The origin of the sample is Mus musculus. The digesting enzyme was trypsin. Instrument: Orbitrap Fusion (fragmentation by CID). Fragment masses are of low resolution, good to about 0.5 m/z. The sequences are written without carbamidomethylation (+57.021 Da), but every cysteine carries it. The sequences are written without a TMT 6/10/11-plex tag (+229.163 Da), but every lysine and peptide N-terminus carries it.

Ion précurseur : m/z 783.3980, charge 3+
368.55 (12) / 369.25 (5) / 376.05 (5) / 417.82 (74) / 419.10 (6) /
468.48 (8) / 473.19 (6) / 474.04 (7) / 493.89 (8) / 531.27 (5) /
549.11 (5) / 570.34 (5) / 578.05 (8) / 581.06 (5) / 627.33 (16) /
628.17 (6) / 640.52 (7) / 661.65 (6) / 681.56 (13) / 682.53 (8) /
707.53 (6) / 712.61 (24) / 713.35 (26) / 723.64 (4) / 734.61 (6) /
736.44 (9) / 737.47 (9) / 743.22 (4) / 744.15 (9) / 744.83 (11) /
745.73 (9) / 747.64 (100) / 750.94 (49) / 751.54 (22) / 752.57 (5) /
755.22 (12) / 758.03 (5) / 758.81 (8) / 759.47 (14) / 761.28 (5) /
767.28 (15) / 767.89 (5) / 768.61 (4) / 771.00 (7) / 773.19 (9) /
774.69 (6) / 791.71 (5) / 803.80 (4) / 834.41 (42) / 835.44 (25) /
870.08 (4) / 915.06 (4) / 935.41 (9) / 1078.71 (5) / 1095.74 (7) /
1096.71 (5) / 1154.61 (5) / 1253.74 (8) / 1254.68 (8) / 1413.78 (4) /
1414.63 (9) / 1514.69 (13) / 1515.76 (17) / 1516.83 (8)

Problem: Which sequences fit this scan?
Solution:
* LQPLPSCEVCTPPS(ph)PK - 99%

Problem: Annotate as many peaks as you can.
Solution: 417.82 -> y5++, 468.48 -> y6++, 473.19 -> y2+, 578.05 -> b8++, 627.33 -> b9++, 681.56 -> b4+, 707.53 -> b10++, 736.44 -> y5-H3PO4+, 737.47 -> y4+, 750.94 -> precursor-H3PO4+++, 758.03 -> b11++, 834.41 -> y5+, 835.44 -> y5+ iso1, 935.41 -> y6+, 1154.61 -> b8+, 1253.74 -> b9+, 1413.78 -> b10+, 1514.69 -> b11+

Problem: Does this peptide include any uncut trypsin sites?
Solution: None.

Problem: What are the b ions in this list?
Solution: b4, b8, b9, b10 and b11.